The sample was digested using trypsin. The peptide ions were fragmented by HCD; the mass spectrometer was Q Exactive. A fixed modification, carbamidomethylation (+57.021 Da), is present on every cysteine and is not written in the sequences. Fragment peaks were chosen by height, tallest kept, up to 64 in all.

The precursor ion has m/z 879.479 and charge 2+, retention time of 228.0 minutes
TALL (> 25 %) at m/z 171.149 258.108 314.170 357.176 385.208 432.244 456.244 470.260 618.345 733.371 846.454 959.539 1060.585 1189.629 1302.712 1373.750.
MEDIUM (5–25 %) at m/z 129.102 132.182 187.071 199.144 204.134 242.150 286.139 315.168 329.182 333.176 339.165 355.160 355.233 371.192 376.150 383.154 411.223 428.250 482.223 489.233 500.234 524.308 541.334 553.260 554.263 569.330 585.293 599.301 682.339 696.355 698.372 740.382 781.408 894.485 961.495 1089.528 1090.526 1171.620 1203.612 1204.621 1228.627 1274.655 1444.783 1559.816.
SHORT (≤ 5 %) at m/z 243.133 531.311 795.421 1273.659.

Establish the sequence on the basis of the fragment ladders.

Since the precursor at m/z 879.479 has charge 2+, its neutral mass is 1756.943 Da.

Take water plus a proton (19.018) as the start and read the y series from the C-terminus:
y2 204.134: +185.116 = maybe G + K; order not shown
y3 333.176: +129.042 = E
y4 432.244: +99.068 = V
y5 531.311: +99.067 = V
y6 618.345: +87.034 = S
y7 733.371: +115.026 = D
y8 846.454: +113.083 = L/I
y9 959.539: +113.085 = L/I
y10 1060.585: +101.046 = T
y11 1189.629: +129.044 = E
y12 1302.712: +113.083 = L/I
y13 1373.750: +71.038 = A
y14 1444.783: +71.033 = A
y15 1559.816: +115.033 = D
Last y ion to MH+: 198.13 = a mass that would fit V + V

b series, N-terminal end first, starting from the mass of a proton (1.007):
b2 199.144: +198.137 = a mass that would fit V + V
b3 314.170: +115.026 = D
b4 385.208: +71.038 = A
b5 456.244: +71.036 = A
b6 569.330: +113.086 = L/I
b7 698.372: +129.042 = E

These singly charged ions give only part of the sequence: [198.137]DAALETLLDSVVE[185.116]. I and L are not distinguished.

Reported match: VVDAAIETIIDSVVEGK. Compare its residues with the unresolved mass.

VV weighs 198.137, for the gap of 198.137.
GK weighs 185.116, for the gap of 185.116.
Whole peptide: calculated 1756.946 Da, measured 1756.943.

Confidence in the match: 99%
Interpreted peaks: 1189.629: y(11), 357.176: internal VDAA, 846.454: y(8), 1302.712: y(12), 456.244: b(5), 1060.585: y(10), 314.170: b(3), 171.149: a(2), 733.371: y(7), 1373.750: y(13), 258.108: internal DAA, 385.208: b(4), 959.539: y(9), 432.244: y(4), 618.345: y(6), 199.144: b(2), 1559.816: y(15), 204.134: y(2), 333.176: y(3), 371.192: internal DAAI, 569.330: b(6), 1171.620: y(11)-H2O, 315.168: y(3)-H2O, 428.250: a(5), 286.139: internal VDA, 781.408: b(8)-H2O, 1444.783: y(14), 894.485: b(9)-H2O, 698.372: b(7), 129.102: y(1)-H2O, 541.334: a(6), 187.071: internal DA, 531.311: y(5), 243.133: internal IE